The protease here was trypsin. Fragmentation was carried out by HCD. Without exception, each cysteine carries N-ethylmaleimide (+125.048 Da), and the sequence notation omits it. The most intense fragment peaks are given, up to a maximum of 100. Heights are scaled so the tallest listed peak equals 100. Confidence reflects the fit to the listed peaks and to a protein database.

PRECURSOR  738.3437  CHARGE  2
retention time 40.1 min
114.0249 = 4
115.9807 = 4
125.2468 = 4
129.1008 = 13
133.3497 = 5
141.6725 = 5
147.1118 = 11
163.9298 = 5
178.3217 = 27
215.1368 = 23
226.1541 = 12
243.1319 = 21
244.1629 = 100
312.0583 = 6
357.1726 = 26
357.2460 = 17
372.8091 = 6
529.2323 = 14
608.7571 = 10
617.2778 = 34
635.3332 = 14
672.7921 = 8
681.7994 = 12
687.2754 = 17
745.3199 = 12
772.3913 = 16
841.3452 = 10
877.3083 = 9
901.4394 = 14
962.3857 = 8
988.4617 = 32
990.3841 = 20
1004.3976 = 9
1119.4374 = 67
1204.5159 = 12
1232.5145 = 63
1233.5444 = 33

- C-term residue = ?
  Residue: lysine (K).

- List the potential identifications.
  LENMSEHYDIPK
How sure: 99%

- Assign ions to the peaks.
  244.1629 → y(2)
1119.4374 → b(9)
1232.5145 → b(10)
617.2778 → y(10)++
1233.5444 → y(10)
988.4617 → y(8)
357.1726 → b(3)
215.1368 → a(2)
243.1319 → b(2)
357.2460 → y(3)
772.3913 → y(6)
635.3332 → y(5)
901.4394 → y(7)
529.2323 → internal HYDI
129.1008 → y(1)-H2O
1204.5159 → a(10)
681.7994 → y(11)++
226.1541 → y(2)-H2O
147.1118 → y(1)
608.7571 → y(10)-NH3++
841.3452 → b(7)
1004.3976 → b(8)
672.7921 → y(11)-H2O++

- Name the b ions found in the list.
  b2, b3, b7, b8, b9 and b10.

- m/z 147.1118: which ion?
  The ion observed at m/z 147.1118 is y(1). It represents the last residue (K), charge 1+.

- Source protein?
  RHTO0S08e00628g1_1 (RHTO0S_08e00628g, A0A061B0L1, Rhodotorula toruloides), residues 114 to 125 (not unique: other genes encoding it, 1).

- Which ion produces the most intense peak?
  m/z 244.1629 represents y(2), namely the last 2 residues (PK), charge 1+.